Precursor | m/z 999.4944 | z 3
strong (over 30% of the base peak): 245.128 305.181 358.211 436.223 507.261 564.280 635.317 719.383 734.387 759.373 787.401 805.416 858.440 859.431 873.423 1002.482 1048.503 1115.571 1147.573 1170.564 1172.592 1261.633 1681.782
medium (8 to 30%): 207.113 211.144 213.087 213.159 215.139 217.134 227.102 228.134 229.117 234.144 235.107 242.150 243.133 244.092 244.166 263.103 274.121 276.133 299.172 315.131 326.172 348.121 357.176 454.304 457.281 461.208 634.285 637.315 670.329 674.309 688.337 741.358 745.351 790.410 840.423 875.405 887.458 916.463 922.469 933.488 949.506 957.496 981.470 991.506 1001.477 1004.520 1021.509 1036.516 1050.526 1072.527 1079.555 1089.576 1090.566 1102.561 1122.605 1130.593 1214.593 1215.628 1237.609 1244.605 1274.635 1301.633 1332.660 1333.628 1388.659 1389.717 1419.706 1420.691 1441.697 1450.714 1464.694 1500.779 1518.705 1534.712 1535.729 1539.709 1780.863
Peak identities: 234.144 is y2 +SK | 305.181 is y3 +A | 436.223 is y4 +M | 507.261 is y5 +A | 564.280 is y6 +G | 635.317 is y7 +A | 734.387 is y8 +V | 805.416 is y9 +A | 933.488 is y10 +Q | 1048.503 is y11 +D | 1147.573 is y12 +V | 1261.633 is y13 +N | 1332.660 is y14 +A | 1419.706 is y15 +S | 1534.712 is y16 +D | 1681.782 is y17 +F | 1780.863 is y18 +V | 674.309 is b7 | 787.401 is b8 +L | 858.440 is b9 +A | 1102.561 is b11 +PF | 1215.628 is b12 +I | 245.128 is y5-18^2 | 916.463 is y10-17 | 1244.605 is y13-17 | 840.423 is b9-18 | 213.159 is int IV | 215.139 is int EL-28 | 228.134 is int LGG | 235.107 is int FD-28 | 242.150 is int GLA | 243.133 is int EL | 244.092 is int DQ | 263.103 is int FD | 274.121 is int AMA | 299.172 is int QAV | 315.131 is int DQA | 348.121 is int SME | 357.176 is int ELGG | 358.211 is int PFI | 457.281 is int PFIV | 461.208 is int SMEL
ID: VSMELGGLAPFIVFDSANVDQAVAGAMASK as its M+1 isotope 75%; something else 25%
Precursor neutral mass: 2995.461 Da (M+1 peak)

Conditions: Taxon: Mus musculus. Sample conditions: genotype: wild type. Digestion: trypsin. Fragment spectra were generated by HCD and measured on Q Exactive Plus.